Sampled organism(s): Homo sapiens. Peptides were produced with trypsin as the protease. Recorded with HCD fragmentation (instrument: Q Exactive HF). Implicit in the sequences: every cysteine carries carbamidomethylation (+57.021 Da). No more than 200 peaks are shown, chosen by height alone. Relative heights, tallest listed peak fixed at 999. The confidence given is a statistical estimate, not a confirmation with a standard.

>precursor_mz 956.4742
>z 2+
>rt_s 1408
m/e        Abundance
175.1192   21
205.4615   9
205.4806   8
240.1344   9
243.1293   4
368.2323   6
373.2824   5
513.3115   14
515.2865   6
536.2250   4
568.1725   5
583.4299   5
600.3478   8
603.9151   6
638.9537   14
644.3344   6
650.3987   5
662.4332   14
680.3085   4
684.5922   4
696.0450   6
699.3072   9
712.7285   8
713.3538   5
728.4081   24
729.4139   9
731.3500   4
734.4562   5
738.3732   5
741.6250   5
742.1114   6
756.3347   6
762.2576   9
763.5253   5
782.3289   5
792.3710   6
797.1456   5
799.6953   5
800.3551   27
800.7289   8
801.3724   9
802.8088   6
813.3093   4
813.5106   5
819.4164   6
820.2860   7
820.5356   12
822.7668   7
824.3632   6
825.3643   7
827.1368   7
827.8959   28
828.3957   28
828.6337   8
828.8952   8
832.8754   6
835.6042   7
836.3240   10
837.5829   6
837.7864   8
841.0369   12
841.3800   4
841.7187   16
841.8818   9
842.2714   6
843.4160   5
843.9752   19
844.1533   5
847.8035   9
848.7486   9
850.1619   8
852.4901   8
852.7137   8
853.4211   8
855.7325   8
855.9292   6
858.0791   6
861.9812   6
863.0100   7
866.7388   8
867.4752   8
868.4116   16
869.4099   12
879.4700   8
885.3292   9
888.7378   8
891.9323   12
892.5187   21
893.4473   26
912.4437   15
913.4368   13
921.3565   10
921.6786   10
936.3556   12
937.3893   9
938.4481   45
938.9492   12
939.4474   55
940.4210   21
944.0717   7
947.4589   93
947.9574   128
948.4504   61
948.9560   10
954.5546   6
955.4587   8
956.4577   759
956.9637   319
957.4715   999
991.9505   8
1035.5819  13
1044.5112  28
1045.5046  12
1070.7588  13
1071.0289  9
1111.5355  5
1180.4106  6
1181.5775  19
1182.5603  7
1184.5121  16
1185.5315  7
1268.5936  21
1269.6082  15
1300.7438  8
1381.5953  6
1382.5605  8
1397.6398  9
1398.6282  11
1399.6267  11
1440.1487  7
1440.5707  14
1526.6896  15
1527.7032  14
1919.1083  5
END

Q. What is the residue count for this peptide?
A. It contains 16 residues.

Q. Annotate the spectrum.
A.
175.1192,y1+
513.3115,y4+
600.3478,y5+
728.4081,y6+
843.4160,y7+
1044.5112,y9+
1181.5775,y10+
1268.5936,y11+
1397.6398,y12+
1526.6896,y13+
827.8959,y14++
891.9323,y15++
515.2865,b4+
644.3344,b5+
731.3500,b6+
868.4116,b7+
1184.5121,b10+
939.4474,y8-H2O+
240.1344,b2-H2O+
368.2323,b3-H2O+
713.3538,b6-H2O+
1381.5953,b12-H2O+
1382.5605,b12-NH3+
947.4589,prec-H2O++
947.9574,prec-NH3++
956.4577,prec++
729.4139,y6+ M+1
828.3957,y14++ M+1
828.8952,y14++ M+2
869.4099,b7+ M+1
956.9637,prec++ M+1
1527.7032,y13+ M+1

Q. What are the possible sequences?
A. EKKEESHSNDQSPQIR, 90%

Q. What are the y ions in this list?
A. y1, y4, y5, y6, y7, y9, y10, y11, y12, y13, y14 and y15.

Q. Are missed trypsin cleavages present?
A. No cut occurred after K2 and K3, so the count is 2.

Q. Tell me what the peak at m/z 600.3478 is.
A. Peak at m/z 600.3478, assigned y5+: the last 5 residues (SPQIR), charge 1+.